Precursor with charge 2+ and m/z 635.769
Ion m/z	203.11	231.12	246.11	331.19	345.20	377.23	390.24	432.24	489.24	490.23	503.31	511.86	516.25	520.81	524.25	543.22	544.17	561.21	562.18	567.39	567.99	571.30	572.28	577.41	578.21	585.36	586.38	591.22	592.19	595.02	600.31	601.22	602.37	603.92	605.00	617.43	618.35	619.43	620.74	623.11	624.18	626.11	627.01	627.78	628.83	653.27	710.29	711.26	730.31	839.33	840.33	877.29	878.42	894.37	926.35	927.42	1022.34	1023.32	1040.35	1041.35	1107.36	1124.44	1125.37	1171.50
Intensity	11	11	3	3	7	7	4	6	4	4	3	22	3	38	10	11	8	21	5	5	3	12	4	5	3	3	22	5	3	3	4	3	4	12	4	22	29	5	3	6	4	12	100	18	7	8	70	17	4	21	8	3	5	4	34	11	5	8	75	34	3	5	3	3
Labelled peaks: a2 at 203.11 | b2 at 231.12 | b3 at 345.20 | y3 at 377.23 | b4 at 432.24 | y9-H2O^2 at 511.86 | y9^2 at 520.81 | y4 at 524.25 | b5-H2O at 543.22 | b5 at 561.21 | b5 isotope at 562.18 | y10^2 at 586.38 | b6-H2O at 600.31 | b6 at 618.35 | b6 isotope at 619.43 | parent-H2O^2 at 627.01 | y5 at 653.27 | y6 at 710.29 | y6 isotope at 711.26 | b7-NH3 at 730.31 | y7 at 839.33 | y7 isotope at 840.33 | b8-NH3 at 877.29 | b8 at 894.37 | y8 at 926.35 | y8 isotope at 927.42 | y9-H2O at 1022.34 | y9-NH3 at 1023.32 | y9 at 1040.35 | y9 isotope at 1041.35 | b10-NH3 at 1107.36 | b10 at 1124.44 | b10 isotope at 1125.37 | y10 at 1171.50
Candidate peptides:
- VMNSEGEM(ox)TEK: almost certain
Modifications: oxidation on M8 | Calculated monoisotopic mass: 1269.5217 Da | Backbone bonds with an ion: 9 of 10 | Precursor neutral mass: 1269.523 Da

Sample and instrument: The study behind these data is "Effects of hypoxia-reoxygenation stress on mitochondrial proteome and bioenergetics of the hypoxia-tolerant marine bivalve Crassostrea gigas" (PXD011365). The sample was obtained from Magallana gigas. Conditions of this sample: material: gill mitochondria; extract: phosphoprotein-enriched mitochondrial proteins. The protein sample was treated with trypsin for digestion. Fragments were measured at unit resolution, so match them within 0.5 m/z.